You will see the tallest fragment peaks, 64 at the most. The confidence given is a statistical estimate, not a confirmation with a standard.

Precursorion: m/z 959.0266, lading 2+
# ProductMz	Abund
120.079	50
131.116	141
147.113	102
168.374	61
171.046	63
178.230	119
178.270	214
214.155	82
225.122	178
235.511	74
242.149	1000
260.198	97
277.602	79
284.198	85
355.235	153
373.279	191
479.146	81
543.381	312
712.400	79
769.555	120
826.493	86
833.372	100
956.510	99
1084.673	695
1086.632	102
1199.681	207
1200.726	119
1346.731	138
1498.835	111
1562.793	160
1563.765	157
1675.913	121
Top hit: LQLSEM(+15.99)DPSMLIGILIK
Estimated probability: 0.99
Mods: oxidation on M6 | Molecular formula: C85H149N19O26S2 | Calculated mass: 1916.0363 Da | Mass error: +1.2 ppm | Share of listed intensity explained: 67% | Order taken from the database: L1-Q2, S4-E5, M6-D7, P8-M10, G13-I14
Explained peaks: {"242.149": "b2", "1084.673": "y10", "543.381": "y5", "373.279": "y3", "225.122": "b2-NH3", "1562.793": "y14", "355.235": "b3", "1346.731": "y12", "1675.913": "y15", "769.555": "y7", "147.113": "y1", "833.372": "b7", "260.198": "y2", "284.198": "int LIG", "214.155": "a2", "479.146": "int SEM(+15.99)D"}

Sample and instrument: Sample conditions: organism: Saccharomyces cerevisiae. Enzyme used for proteolysis: trypsin. Note that fragmentation was by HCD.